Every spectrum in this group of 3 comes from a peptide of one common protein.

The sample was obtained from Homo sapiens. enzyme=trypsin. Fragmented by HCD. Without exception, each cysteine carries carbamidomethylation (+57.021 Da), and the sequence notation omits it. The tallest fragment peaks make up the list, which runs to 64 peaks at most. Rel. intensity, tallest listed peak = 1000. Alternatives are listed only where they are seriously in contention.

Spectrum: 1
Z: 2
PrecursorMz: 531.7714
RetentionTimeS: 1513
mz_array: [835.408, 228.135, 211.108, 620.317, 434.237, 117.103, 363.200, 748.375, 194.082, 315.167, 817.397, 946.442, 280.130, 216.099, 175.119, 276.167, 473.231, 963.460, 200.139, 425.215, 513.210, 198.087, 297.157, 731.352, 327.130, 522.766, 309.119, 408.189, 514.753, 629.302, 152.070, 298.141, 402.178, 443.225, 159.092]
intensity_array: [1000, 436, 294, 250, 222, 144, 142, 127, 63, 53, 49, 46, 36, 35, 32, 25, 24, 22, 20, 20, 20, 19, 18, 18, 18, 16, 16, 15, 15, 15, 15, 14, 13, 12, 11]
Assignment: VQSQWASTR
Confidence: 0.99
Labelled peaks: 835.408 y7 | 228.135 b2 | 211.108 b2-NH3 | 620.317 y5 | 434.237 y4 | 363.200 y3 | 748.375 y6 | 315.167 b3 | 817.397 y7-H2O | 946.442 y8-NH3 | 216.099 int. QS | 175.119 y1 | 276.167 y2 | 473.231 y8-H2O++ | 963.460 y8 | 200.139 a2 | 425.215 b4-H2O | 198.087 int. QS-H2O | 297.157 b3-H2O | 731.352 y6-NH3 | 522.766 prec-H2O++ | 629.302 b5 | 298.141 b3-NH3 | 402.178 int. SQW | 443.225 b4 | 159.092 immonium W

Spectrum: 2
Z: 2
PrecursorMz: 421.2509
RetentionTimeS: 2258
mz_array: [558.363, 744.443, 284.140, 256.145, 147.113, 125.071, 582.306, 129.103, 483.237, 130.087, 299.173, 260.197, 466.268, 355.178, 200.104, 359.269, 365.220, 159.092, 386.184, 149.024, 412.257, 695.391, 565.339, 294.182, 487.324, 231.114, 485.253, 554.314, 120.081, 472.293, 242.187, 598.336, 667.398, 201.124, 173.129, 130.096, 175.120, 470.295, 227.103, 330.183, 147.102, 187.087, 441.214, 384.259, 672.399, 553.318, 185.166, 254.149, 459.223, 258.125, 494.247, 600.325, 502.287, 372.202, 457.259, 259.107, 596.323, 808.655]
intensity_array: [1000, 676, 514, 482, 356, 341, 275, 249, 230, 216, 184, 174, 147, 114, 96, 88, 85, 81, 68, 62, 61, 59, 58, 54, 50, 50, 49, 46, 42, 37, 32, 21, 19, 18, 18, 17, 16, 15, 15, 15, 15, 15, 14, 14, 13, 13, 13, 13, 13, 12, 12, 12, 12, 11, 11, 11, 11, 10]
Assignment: PWAQVLK
Confidence: 0.99
Labelled peaks: 558.363 y5 | 744.443 y6 | 284.140 b2 | 256.145 a2 | 147.113 y1 | 582.306 b5 | 129.103 y1-H2O | 483.237 b4 | 130.087 y1-NH3 | 299.173 int. AQV | 260.197 y2 | 355.178 b3 | 200.104 int. AQ | 359.269 y3 | 159.092 immonium W | 386.184 int. WAQ | 412.257 int. AQVL | 695.391 b6 | 487.324 y4 | 485.253 int. WAQV | 554.314 a5 | 242.187 y2-H2O | 667.398 a6 | 470.295 y4-NH3 | 258.125 int. WA

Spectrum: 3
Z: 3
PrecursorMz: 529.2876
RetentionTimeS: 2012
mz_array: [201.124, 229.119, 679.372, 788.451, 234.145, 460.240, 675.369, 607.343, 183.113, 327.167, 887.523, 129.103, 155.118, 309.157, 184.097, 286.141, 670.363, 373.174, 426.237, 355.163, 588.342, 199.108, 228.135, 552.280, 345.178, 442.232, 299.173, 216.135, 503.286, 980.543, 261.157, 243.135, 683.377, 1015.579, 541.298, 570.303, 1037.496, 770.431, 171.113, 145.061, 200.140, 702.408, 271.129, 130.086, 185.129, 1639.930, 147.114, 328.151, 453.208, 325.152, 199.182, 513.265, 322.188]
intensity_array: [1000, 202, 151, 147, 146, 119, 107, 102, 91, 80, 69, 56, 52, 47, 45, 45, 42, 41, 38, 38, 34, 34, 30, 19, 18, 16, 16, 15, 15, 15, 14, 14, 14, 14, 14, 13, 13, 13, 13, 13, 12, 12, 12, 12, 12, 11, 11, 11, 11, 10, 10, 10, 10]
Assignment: N(deam)LGSPTQVISKPESK
Confidence: 0.99
Labelled peaks: 201.124 a2 | 229.119 b2 | 679.372 y13++ | 788.451 y7 | 234.145 y2 | 460.240 y4 | 675.369 y6 | 607.343 y11++ | 327.167 int. PTQ | 887.523 y8 | 129.103 y1-H2O | 309.157 int. PTQ-H2O | 286.141 b3 | 670.363 y13-H2O++ | 373.174 b4 | 426.237 int. PTQV | 355.163 b4-H2O | 588.342 y5 | 199.108 int. PT | 228.135 int. QV | 345.178 y3-H2O | 442.232 y4-H2O | 216.135 y2-H2O | 1015.579 y9 | 171.113 int. LG | 145.061 int. GS | 200.140 int. QV-CO | 130.086 y1-NH3 | 147.114 y1

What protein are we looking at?
TERF1-interacting nuclear factor 2 (TINF2, Q9BSI4).

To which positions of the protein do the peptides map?
PWAQVLK (75-81), VQSQWASTR (268-276), NLGSPTQVISKPESK (292-306).

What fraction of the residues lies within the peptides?
Of the 451 residues in the protein, the peptides cover 31, or 7%.